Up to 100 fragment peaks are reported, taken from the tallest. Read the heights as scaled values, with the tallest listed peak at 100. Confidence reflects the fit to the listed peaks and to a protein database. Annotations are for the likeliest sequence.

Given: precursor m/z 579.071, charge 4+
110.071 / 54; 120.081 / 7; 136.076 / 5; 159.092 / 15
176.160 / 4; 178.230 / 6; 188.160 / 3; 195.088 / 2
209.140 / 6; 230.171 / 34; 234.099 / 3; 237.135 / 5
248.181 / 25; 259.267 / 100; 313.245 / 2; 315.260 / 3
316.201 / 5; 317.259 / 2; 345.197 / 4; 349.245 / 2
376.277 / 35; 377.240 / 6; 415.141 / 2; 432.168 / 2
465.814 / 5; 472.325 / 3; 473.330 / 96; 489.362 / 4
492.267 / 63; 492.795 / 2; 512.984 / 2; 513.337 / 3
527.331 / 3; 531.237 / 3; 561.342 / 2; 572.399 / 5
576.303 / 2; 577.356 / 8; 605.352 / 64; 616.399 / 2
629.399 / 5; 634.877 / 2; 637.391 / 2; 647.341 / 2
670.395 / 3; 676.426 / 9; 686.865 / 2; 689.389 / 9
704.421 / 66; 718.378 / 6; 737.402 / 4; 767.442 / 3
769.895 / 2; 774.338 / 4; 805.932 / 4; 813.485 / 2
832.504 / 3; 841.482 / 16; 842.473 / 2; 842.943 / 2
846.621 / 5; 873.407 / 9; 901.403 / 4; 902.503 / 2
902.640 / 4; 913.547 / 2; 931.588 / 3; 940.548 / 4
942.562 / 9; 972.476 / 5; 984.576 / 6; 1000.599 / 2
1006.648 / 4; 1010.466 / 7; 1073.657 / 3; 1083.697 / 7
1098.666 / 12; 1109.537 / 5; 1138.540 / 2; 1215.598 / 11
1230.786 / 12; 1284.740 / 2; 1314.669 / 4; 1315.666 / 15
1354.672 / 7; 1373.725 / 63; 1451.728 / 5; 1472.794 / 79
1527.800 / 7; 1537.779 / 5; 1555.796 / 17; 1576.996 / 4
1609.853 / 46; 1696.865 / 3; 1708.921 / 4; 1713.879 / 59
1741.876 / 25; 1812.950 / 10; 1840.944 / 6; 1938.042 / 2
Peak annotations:
376.277  y1
473.330  y2
572.399  y3
942.562  y6
1098.666  y7
1373.725  y9
1472.794  y10
1609.853  y11
1708.921  y12
377.240  b1
492.267  b2
605.352  b3
704.421  b4
841.482  b5
940.548  b6
1215.598  b8
1555.796  b11
1741.876  b12
1840.944  b13
902.503  y13-H2O++
1354.672  b9-NH3
1451.728  b10-NH3
1537.779  b11-H2O
769.895  b11-NH3++
349.245  a1
577.356  a3
676.426  a4
813.485  a5
1527.800  a11
1713.879  a12
1812.950  a13
209.140  int. VH-CO
237.135  int. VH
432.168  int. C(+57.02)N(+0.98)R
531.237  int. VC(+57.02)N(+0.98)R
110.071  immonium H
120.081  immonium F
159.092  immonium W
230.171  tag ion
Interpretation: (+229.16)-FDLVHVC(+57.02)N(+0.98)RPSWVPK(+229.16) 99%
Modifications: a TMT 6/10/11-plex tag on the N-terminus, carbamidomethylation on C7, deamidation on N8 and a TMT 6/10/11-plex tag on K15
Backbone bonds with an ion: 12 of 14
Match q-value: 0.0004
Protein's organism: Bacillus subtilis
Precursor neutral mass: 2312.255 Da

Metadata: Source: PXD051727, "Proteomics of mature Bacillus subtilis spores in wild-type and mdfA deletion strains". Species of origin: Bacillus subtilis PY79. The sample: strain: PY79; material: mature spores; extract: high pH reversed-phase peptide fraction; fraction: 7. The peptides come from proteins digested with trypsin. The measurements were made on Orbitrap Fusion.